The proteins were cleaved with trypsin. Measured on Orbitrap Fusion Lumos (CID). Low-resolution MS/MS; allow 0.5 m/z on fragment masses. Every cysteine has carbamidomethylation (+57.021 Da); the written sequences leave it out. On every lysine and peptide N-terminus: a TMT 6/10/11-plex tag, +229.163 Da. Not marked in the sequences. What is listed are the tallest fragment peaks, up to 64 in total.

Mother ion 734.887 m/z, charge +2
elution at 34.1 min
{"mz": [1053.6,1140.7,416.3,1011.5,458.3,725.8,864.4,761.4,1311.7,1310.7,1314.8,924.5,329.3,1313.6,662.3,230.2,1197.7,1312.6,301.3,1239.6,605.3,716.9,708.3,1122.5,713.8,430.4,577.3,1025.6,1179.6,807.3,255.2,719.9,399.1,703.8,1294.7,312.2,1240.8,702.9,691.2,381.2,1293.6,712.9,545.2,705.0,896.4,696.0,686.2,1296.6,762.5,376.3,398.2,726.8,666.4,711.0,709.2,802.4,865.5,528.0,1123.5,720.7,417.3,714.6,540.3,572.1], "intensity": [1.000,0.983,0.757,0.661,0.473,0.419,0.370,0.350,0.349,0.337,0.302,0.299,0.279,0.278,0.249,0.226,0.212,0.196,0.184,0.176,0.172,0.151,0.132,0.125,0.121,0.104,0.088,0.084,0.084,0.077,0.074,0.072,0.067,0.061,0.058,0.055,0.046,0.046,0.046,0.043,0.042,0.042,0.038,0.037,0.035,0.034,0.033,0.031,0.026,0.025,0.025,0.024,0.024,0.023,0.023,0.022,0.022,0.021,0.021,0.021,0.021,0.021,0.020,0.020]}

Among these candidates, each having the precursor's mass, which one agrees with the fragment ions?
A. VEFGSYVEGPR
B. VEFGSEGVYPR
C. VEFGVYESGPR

It's C: VEFGVYESGPR. Matched b and y fragment ions: 11 for A, 11 for B and 16 for C.

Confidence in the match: very strong, 99%
Peak assignments: 416.3 [y4], 545.2 [y5], 708.3 [y6], 864.4 [y8], 1011.5 [y9], 458.3 [b2], 605.3 [b3], 662.3 [b4], 761.4 [b5], 924.5 [b6], 1053.6 [b7], 1197.7 [b9], 1294.7 [b10], 255.2 [y2-NH3], 312.2 [y3-NH3], 398.2 [y4-H2O], 399.1 [y4-NH3], 691.2 [y6-NH3], 1179.6 [b9-H2O], 301.3 [a1], 430.4 [a2], 577.3 [a3], 896.4 [a6], 1025.6 [a7], 329.3 [b1 or y3], 1122.5 [b8-H2O or y10-H2O], 1140.7 [y10 or b8], 725.8 [precursor-H2O^2], 417.3 [y4+i], 709.2 [y6+i], 762.5 [b5+i], 865.5 [y8+i]